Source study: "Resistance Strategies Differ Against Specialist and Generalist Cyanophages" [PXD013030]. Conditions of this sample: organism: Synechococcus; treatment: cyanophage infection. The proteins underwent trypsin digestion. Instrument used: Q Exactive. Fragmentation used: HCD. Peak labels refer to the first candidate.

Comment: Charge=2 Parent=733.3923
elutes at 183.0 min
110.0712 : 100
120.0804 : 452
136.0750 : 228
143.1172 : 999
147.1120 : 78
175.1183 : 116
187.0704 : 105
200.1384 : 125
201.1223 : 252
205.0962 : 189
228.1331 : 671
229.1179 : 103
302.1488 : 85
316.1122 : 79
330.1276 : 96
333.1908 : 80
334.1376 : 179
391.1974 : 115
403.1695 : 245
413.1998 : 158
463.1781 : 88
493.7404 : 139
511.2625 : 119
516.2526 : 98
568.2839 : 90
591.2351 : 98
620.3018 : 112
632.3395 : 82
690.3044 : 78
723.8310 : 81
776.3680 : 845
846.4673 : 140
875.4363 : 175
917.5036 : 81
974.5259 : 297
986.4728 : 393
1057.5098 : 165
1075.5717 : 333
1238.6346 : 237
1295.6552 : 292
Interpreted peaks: 147.1120: y1; 333.1908: y2; 632.3395: y5; 974.5259: y9; 1075.5717: y10; 1238.6346: y11; 1295.6552: y12; 228.1331: b2; 391.1974: b3; 143.1172: a1; 200.1384: a2; 187.0704: GE internal; 201.1223: VT internal; 136.0750: imm Y
Candidate peptides:
1. [Carbamidomethyl]-LGYTAAVTGELWK	likely, 80%